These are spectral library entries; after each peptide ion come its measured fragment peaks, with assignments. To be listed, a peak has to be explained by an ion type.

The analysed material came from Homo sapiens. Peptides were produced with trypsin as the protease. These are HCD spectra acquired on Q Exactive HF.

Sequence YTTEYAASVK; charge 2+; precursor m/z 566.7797
- 129.10;121 "y1-H2O+"
- 130.09;83 "y1-NH3+"
- 136.08;1000 "immonium Y"
- 147.11;152 "y1+"
- 159.08;25 "AS internal"
- 185.09;68 "TT-H2O internal"
- 203.10;82 "TT internal"
- 213.09;47 "TE-H2O internal"
- 231.10;89 "TE internal"
- 235.11;31 "YA internal"
- 237.12;430 "a2+"
- 246.18;69 "y2+"
- 247.11;135 "b2-H2O+"
- 265.12;109 "b2+"
- 306.15;25 "YAA internal"
- 333.21;188 "y3+"
- 348.15;57 "b3-H2O+"
- 386.24;25 "y4-H2O+"
- 393.18;31 "YAAS internal"
- 394.16;43 "TEY internal"
- 404.25;140 "y4+"
- 465.20;32 "TEYA internal"
- 475.29;141 "y5+"
- 638.35;257 "y6+"
- 749.39;28 "y7-H2O+"
- 767.39;148 "y7+"
- 850.43;25 "y8-H2O+"
- 868.44;342 "y8+"
- 951.48;21 "y9-H2O+"
- 969.49;113 "y9+"
Confidence: 99%

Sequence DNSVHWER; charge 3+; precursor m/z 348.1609
- 158.09;55 "y1-NH3+"
- 159.09;169 "immonium W"
- 175.12;493 "y1+"
- 202.08;54 "a2+"
- 209.14;33 "VH-CO internal"
- 212.07;66 "b2-H2O+"
- 213.05;64 "b2-NH3+"
- 230.08;33 "b2+"
- 237.11;52 "y3-NH3++"
- 237.13;78 "VH internal"
- 286.15;67 "y2-H2O+"
- 287.13;43 "y2-NH3+"
- 304.16;351 "y2+"
- 314.15;534 "y4++"
- 316.13;42 "WE internal"
- 363.69;50 "y5++"
- 473.21;61 "y3-NH3+"
- 490.24;1000 "y3+"
- 610.27;42 "y4-NH3+"
- 627.30;467 "y4+"
Confidence: 99%

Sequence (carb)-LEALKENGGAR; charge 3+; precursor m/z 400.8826
- 129.07;13 "GA internal"
- 129.10;1000 "a1+"
- 157.10;187 "b1+"
- 157.13;136 "AL-CO internal"
- 158.09;43 "y1-NH3+"
- 173.09;72 "EA-CO internal"
- 175.12;134 "y1+"
- 183.08;43 "EA-H2O internal"
- 185.13;28 "AL internal"
- 201.09;106 "EA internal"
- 229.09;14 "NGG internal"
- 229.13;38 "y2-NH3+"
- 242.19;65 "LK internal"
- 246.15;35 "y2+"
- 258.15;18 "a2+"
- 286.14;54 "b2+"
- 296.16;15 "EAL-H2O internal"
- 303.18;27 "y3+"
- 314.17;16 "EAL internal"
- 343.17;19 "y4-NH3+"
- 357.68;14 "y7-NH3++"
- 360.20;108 "y4+"
- 366.19;83 "y7++"
- 371.23;20 "LKE internal"
- 442.26;21 "EALK internal"
- 457.21;44 "y5-NH3+"
- 458.25;14 "y9++"
- 474.24;290 "y5+"
- 522.77;13 "y10++"
- 585.27;68 "y6-H2O+"
- 586.26;67 "y6-NH3+"
- 603.28;547 "y6+"
- 714.35;41 "y7-NH3+"
- 731.38;285 "y7+"
- 844.46;48 "y8+"
Confidence: 90%